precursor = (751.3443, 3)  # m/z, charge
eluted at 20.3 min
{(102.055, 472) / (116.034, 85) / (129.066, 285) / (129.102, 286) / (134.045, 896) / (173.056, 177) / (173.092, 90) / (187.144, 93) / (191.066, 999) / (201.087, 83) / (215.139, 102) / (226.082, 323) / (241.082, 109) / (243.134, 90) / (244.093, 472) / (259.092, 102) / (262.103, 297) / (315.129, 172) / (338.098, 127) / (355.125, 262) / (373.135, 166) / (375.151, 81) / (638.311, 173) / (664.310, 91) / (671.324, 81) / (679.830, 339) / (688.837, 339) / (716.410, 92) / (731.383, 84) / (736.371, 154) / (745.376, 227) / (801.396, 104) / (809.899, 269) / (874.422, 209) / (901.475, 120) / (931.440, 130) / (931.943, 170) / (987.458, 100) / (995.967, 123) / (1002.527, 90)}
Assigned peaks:
102.055 → E immonium
116.034 → y1-H2O
129.066 → internal-AG
134.045 → y1
173.056 → y2-H2O
173.092 → internal-TA
187.144 → internal-TL-CO
191.066 → y2
201.087 → internal-AE
215.139 → internal-TL
241.082 → internal-EE-H2O
243.134 → internal-LE
244.093 → y3-H2O
259.092 → internal-EE
262.103 → y3
315.129 → internal-AEN
373.135 → y4-H2O
375.151 → internal-TSGE
638.311 → b13++
679.830 → b14-H2O++
688.837 → b14++
736.371 → b15-H2O++
745.376 → b15++
809.899 → b16++
874.422 → b17++
901.475 → b9
931.440 → b18++
931.943 → b18++ isotope
987.458 → b19-NH3++
995.967 → b19++
1002.527 → b10
Leading candidate: KASKTAENATSGETLEENEAGD
Probability: 99%
Runners-up: n/a
Molecular formula: C89H146N26O42
Calculated monoisotopic mass: 2251.0088 Da
Error: +1.0 ppm
Intensity explained: 83%
Bonds covered: 11 of 21
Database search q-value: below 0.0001
Protein match: Proliferation-associated protein 2G4 (PA2G4, Q9UQ80)
Position in protein: 373-394
Taxon: Homo sapiens

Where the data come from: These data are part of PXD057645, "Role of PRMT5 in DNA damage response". Material from Homo sapiens was analysed. Enzymatic digestion was performed using trypsin. MS2 spectra: HCD, acquired on Orbitrap Exploris 240.